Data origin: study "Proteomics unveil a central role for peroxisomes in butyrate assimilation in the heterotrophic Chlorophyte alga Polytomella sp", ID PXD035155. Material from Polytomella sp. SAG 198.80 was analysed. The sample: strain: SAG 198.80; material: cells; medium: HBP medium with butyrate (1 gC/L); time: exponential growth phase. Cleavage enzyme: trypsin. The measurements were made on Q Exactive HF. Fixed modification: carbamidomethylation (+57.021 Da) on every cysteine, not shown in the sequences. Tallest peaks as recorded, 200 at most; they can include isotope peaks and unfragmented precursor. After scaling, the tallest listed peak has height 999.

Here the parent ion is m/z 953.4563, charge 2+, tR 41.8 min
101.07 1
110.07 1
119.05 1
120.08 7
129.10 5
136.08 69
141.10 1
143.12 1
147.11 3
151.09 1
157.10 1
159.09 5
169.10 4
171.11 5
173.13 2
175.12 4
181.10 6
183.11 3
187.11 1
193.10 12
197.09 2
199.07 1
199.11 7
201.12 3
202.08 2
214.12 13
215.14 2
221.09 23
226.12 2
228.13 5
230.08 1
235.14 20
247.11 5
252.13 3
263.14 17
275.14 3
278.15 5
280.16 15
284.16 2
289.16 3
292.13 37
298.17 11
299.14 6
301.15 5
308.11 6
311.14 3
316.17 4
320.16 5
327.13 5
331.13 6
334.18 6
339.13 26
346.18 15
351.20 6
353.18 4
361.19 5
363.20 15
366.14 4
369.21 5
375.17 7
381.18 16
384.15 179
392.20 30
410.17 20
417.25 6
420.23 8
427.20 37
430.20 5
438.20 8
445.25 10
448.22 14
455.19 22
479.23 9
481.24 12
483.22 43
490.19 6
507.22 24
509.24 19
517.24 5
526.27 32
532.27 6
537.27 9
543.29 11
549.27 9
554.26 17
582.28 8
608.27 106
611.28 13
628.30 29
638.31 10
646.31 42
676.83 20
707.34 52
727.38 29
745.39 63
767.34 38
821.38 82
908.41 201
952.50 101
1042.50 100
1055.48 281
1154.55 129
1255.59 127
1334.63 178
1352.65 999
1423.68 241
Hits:
#1 GYYVAPTVFSNVTDNMK - 99%
Formula: C86H128N20O27S
Precursor mass error: +0.1 ppm
Share of listed intensity explained: 81%
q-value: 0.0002
Ion assignments: 1352.65 = y(12), 1055.48 = y(9), 1423.68 = y(13), 908.41 = y(8), 384.15 = b(3), 1334.63 = y(12)-H2O, 1154.55 = y(10), 1255.59 = y(11), 608.27 = y(5), 821.38 = y(7), 136.08 = Imm-Y, 707.34 = y(6), 483.22 = b(4), 646.31 = internal-PTVFSN, 526.27 = a(5), 392.20 = y(3), 628.30 = y(11)^2+, 507.22 = y(4), 221.09 = b(2), 235.14 = internal-YV-CO, 676.83 = y(12)^2+, 554.26 = b(5), 263.14 = internal-YV, 280.16 = internal-PTV-H2O, 448.22 = internal-VFSN, 214.12 = internal-NV, 193.10 = a(2), 298.17 = internal-PTV, 445.25 = internal-PTVF, 375.17 = y(3)-NH3, 120.08 = Imm-F, 199.11 = internal-PT, 334.18 = internal-YVA, 331.13 = internal-TDN, 490.19 = y(4)-NH3, 299.14 = internal-YY-CO, 181.10 = internal-PT-H2O, 369.21 = internal-VAPT, 327.13 = internal-YY, 278.15 = y(2), 171.11 = internal-VA, 129.10 = y(1)-H2O, 301.15 = internal-SNV, 169.10 = internal-AP, 366.14 = b(3)-H2O, 201.12 = internal-TV, 147.11 = y(1), 183.11 = internal-TV-H2O, 173.13 = internal-TV-CO, 202.08 = internal-SN, 143.12 = internal-VA-CO, 141.10 = internal-AP-CO